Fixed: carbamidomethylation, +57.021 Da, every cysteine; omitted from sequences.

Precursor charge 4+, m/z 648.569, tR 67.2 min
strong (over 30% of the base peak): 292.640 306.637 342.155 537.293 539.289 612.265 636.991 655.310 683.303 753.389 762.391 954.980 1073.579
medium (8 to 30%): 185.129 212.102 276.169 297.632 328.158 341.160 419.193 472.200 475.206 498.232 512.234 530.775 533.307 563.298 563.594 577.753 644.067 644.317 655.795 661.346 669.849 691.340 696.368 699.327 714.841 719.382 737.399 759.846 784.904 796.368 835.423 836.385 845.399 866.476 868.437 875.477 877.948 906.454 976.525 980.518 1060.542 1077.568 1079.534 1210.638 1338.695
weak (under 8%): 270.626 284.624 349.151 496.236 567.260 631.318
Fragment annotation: 276.17 y2 | 563.30 y5 | 762.39 y7 | 875.48 y8 | 976.53 y9 | 1073.58 y10 | 537.29 y10 2+ | 1210.64 y11 | 1338.70 y13 | 669.85 y13 2+ | 719.38 y14 2+ | 784.90 y15 2+ | 877.95 y16 2+ | 906.45 y17 2+ | 954.98 y18 2+ | 636.99 y18 3+ | 475.21 b4 | 612.27 b5 | 306.64 b5 2+ | 683.30 b6 | 342.16 b6 2+ | 419.19 b8 2+ | 512.23 b9 2+ | 577.75 b10 2+ | 655.80 b12 2+ | 759.85 b14 2+ | 297.63 b5-H2O 2+ | 655.31 a6 | 644.07 prec-H2O 4+ | 644.32 prec-NH3 4+ | 185.13 internal-LA | 341.16 internal-PGW | 472.20 internal-PGWM
Proposed sequence: RCGTHAPGWMVGAHPTLAQGMVTR, confident
Mods: only the fixed ones
Explained intensity: 64%
Bonds covered: 16 of 23
Precursor neutral mass: 2590.247 Da
Residues the ladder does not order: R1-T4, A18-Q19, G20-V22, T23-R24

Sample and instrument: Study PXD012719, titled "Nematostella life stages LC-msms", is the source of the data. The sample material stems from Nematostella vectensis. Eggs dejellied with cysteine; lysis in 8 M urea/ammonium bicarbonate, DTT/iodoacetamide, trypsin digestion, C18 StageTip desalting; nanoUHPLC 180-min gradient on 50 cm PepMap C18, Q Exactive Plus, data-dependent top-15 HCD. The protease used was trypsin. For these spectra the fragmentation method was HCD.